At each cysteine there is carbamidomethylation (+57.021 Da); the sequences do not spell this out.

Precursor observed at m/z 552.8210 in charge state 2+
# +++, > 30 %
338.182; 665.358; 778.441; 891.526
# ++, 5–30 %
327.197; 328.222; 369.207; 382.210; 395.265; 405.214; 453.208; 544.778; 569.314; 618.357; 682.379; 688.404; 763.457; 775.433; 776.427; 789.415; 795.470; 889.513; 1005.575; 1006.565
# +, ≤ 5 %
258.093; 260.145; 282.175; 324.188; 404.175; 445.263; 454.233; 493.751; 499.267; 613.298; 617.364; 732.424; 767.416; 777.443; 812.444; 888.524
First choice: VNLLLVDYR
Certainty: almost certain
Mods: none; Precursor mass error: -5.8 ppm; Matched intensity: 55%; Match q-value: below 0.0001
Marked peaks:
338.182,y2
453.208,y3
665.358,y5
778.441,y6
891.526,y7
1005.575,y8
327.197,b3

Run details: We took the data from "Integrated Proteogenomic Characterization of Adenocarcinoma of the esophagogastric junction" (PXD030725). The sample was obtained from Homo sapiens. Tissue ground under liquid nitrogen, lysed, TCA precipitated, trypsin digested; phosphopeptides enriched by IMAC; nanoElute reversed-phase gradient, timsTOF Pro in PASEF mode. Recorded for this sample: material: esophagogastric junction tissue. Peptides were generated by digestion with trypsin.